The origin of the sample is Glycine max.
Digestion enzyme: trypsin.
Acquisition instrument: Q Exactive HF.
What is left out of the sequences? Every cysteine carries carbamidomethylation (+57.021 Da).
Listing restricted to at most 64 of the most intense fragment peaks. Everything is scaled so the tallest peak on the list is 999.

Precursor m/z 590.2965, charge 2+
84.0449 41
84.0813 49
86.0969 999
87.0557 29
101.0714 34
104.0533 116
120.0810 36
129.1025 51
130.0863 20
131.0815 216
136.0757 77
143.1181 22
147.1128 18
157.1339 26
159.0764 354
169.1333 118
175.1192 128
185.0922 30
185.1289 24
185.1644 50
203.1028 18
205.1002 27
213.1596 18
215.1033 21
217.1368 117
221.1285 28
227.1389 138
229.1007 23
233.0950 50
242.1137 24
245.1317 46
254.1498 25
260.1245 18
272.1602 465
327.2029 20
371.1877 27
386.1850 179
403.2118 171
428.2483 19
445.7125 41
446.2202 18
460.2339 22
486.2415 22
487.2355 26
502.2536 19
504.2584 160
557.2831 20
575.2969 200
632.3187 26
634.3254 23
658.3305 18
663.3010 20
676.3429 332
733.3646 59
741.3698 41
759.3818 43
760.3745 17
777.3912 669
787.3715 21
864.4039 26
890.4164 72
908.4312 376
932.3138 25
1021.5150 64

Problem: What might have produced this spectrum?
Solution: SALMTTATPMR (prob. 99%)

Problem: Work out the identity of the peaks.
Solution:
  175.1192 y1
  403.2118 y3
  575.2969 y5
  908.4312 y8
  1021.5150 y9
  159.0764 b2
  272.1602 b3
  386.1850 y3-NH3
  487.2355 y4-NH3
  557.2831 y5-H2O
  890.4164 y8-H2O
  445.7125 y8-H2O 2+
  502.2536 y9-H2O 2+
  254.1498 b3-H2O
  486.2415 b5-H2O
  131.0815 a2
  157.1339 int AL-CO
  185.0922 int TT-H2O
  185.1289 int AL
  203.1028 int TT
  205.1002 int MT-CO
  217.1368 int LM-CO
  229.1007 int PM
  233.0950 int MT
  245.1317 int LM
  86.0969 L/I immonium
  104.0533 M immonium

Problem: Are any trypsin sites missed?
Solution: Missed cleavages: none.

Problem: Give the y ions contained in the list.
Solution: y1, y3, y5, y8 and y9.

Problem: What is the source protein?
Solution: Cucumisin (LOC100793805, K7M592), residues 553 to 563.

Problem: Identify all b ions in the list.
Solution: b2 and b3.